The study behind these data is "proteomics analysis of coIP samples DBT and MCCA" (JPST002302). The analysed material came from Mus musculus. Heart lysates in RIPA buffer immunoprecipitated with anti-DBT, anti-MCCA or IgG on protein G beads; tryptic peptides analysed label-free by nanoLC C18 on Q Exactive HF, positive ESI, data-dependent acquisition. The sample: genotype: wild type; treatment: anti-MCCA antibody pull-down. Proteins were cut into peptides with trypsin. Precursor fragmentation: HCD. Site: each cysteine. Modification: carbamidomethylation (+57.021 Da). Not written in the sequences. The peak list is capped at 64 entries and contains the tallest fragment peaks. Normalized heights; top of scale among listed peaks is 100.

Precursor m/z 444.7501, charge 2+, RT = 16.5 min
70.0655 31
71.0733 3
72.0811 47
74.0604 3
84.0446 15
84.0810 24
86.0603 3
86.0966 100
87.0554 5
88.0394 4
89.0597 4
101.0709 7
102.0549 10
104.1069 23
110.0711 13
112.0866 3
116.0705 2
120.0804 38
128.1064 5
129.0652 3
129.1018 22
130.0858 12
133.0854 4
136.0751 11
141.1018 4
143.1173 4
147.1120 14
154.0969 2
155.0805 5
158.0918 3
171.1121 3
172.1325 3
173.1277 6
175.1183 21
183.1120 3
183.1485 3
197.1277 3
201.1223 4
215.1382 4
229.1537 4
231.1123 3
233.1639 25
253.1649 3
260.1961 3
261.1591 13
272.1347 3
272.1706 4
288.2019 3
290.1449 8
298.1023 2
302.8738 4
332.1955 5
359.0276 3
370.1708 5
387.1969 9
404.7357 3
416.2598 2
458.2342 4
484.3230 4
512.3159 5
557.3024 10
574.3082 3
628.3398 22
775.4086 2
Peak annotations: 175.12 (y1+ +R); 290.14 (y2+ +N[Deamidated]); 387.20 (y3+ +P); 458.23 (y4+ +A); 557.30 (y5+ +V); 628.34 (y6+ +A); 775.41 (y7+ +F); 261.16 (b2+ +LF); 332.20 (b3+ +A); 158.09 (y1-NH3+); 272.13 (y2-H2O+); 370.17 (y3-NH3+); 233.16 (a2+); 143.12 (internal AV-CO); 171.11 (internal AV); 70.07 (P immonium); 72.08 (V immonium); 86.10 (L/I immonium); 112.09 (R-NH3 immonium); 120.08 (F immonium)
Candidate: LFAVAPN[Deamidated]R [0.98]
Mods: deamidation on N7
Molecular formula: C41H65N11O11
Precursor mass error: -1.0 ppm
Matched intensity: 57%
Bond coverage: 7 of 7
Species: Mus musculus
Observed mass: 887.486 Da
Order taken from the database: none